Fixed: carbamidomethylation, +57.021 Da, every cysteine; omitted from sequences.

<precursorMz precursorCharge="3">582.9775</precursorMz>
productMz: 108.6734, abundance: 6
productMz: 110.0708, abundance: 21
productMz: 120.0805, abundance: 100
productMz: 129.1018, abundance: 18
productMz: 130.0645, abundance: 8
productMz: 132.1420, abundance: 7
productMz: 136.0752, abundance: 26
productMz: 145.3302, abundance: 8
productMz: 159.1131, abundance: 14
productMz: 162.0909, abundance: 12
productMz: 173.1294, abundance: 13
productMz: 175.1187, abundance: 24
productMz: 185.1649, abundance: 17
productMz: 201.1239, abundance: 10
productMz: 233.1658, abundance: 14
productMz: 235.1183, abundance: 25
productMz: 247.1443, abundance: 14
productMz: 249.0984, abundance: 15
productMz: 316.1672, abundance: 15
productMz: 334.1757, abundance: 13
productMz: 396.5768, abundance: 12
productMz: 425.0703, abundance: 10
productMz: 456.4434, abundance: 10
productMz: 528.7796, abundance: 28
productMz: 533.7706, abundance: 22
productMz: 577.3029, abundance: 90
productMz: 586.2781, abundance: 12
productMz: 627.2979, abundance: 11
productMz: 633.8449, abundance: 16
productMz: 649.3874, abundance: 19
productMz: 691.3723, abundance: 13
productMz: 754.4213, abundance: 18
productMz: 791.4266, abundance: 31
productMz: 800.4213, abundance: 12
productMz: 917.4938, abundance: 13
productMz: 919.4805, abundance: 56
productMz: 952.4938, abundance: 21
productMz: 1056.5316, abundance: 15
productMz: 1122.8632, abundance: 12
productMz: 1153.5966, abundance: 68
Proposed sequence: FSVFLPHQETVTVSR (99%)
Chemical formula: C80H123N21O23
Calculated mass: 1745.9101 Da
Mass error: +0.3 ppm
Intensity explained: 65%
Backbone bonds with an ion: 8 of 14
Protein match: Uncharacterized protein (TGME49_232080, S8GK56)
Taxon: Toxoplasma gondii
Order taken from the database: S2-V3, E9-S14
Marked peaks:
y1	175.1187
y7	791.4266
y8	919.4805
y9	1056.5316
y9^2	528.7796
y10	1153.5966
y10^2	577.3029
y11^2	633.8449
y14^2	800.4213
b3	334.1757
b6	691.3723
b3-H2O	316.1672
internal TV-CO	173.1294
internal TV	201.1239
internal PH	235.1183
internal VF	247.1443
imm H	110.0708
imm F	120.0805

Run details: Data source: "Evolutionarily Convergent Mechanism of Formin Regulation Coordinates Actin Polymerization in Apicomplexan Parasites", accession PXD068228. Sample origin: Toxoplasma gondii ME49. The sample: strain: ME49; extract: in-gel tryptic digest. Protease used: trypsin. The instrument was Orbitrap Eclipse.